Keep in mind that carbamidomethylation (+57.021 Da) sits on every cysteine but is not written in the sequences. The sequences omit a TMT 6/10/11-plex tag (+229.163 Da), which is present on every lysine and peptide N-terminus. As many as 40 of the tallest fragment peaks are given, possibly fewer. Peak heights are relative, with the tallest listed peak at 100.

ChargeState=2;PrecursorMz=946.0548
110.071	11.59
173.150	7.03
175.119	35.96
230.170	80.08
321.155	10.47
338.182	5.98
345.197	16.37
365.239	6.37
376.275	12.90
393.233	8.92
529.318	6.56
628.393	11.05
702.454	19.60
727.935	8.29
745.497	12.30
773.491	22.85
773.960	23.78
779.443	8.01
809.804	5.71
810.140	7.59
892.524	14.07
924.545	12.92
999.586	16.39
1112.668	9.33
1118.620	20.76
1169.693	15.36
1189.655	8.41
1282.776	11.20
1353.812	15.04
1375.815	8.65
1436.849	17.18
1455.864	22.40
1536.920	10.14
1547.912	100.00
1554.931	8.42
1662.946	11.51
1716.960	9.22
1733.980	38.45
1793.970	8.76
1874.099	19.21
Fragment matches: [(175.12, "y1 +R"), (338.18, "y2 +Y"), (779.44, "y7"), (892.52, "y8 +I"), (1118.62, "y10 +PE"), (1189.66, "y11 +A"), (773.96, "y12 2+ +K"), (345.20, "b1 +D"), (702.45, "b2 +K"), (773.49, "b3 +A"), (999.59, "b5 +PE"), (1112.67, "b6 +I"), (1169.69, "b7 +G"), (1282.78, "b8 +L"), (1353.81, "b9 +A"), (727.94, "b10 2+ +T"), (321.16, "y2-NH3"), (1436.85, "b10-H2O"), (745.50, "a3"), (230.17, "whole tag")]
Putative peptide: DKAPEIGLATVYR - high, 99%
Modified residues: only the fixed ones
Calculated monoisotopic mass: 1890.0980 Da
Precursor error: -1.6 ppm
Share of listed intensity explained: 53%
Neutral mass: 1890.095 Da
Residues the ladder does not order: P4-E5

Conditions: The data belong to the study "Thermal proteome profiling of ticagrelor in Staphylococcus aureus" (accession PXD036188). The sample comes from Staphylococcus aureus. Cells or lysate treated with ticagrelor doses, heated across a temperature range; soluble protein collected, processed by modified SP3, trypsin-digested, TMT-labelled, analysed by shotgun LC-MS/MS on a Q Exactive Orbitrap. Conditions of this sample: tmt mix: ticagrelor doses and temperatures (2D thermal proteome profiling). The proteins had been digested by trypsin. Acquisition was done on Q Exactive.